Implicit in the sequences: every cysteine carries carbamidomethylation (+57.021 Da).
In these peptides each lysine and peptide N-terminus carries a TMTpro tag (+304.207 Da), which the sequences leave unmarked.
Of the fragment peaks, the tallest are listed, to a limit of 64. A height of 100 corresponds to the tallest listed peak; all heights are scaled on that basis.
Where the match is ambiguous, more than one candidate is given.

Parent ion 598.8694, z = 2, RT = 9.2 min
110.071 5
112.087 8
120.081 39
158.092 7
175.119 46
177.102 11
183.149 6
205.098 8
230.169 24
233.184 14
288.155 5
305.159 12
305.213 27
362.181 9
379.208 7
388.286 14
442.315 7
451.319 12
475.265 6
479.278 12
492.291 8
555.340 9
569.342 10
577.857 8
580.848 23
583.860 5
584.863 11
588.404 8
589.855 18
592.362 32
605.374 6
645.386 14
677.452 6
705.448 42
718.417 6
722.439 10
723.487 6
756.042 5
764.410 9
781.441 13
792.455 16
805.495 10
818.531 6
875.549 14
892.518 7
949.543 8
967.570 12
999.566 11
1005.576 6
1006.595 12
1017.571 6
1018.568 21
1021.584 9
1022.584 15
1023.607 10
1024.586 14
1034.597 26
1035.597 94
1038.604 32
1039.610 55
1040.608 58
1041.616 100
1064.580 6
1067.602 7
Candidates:
#1 SSLLLGFR (99%)
Elemental formula: C49[13C]7H94N12[15N]2O14
Monoisotopic mass: 1195.7249 Da
Precursor error: -0.6 ppm
Backbone bonds with an ion: 7 of 7
From protein: Leucine-rich PPR motif-containing protein, mitochondrial (LRPPRC, P42704)
Residues: 542-549
Measured neutral mass: 1195.724 Da
Peak assignments:
112.09 Imm-R-NH3
120.08 Imm-F
158.09 y1-NH3
175.12 y1
305.16 y2-NH3
305.21 intact tag
362.18 y3-NH3
379.21 y3
475.27 y4-NH3
479.28 b2
492.29 y4
592.36 b3
605.37 y5
677.45 a4
705.45 b4
805.50 y7
818.53 b5
875.55 b6

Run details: Sample origin: Homo sapiens. The sample: run type: fraction series; material: spinal cord tissue; extract: high-pH reversed-phase peptide fraction; fraction: 28. Digestion of the proteins employed trypsin. Instrument used: Orbitrap Astral. Fragmentation used: HCD.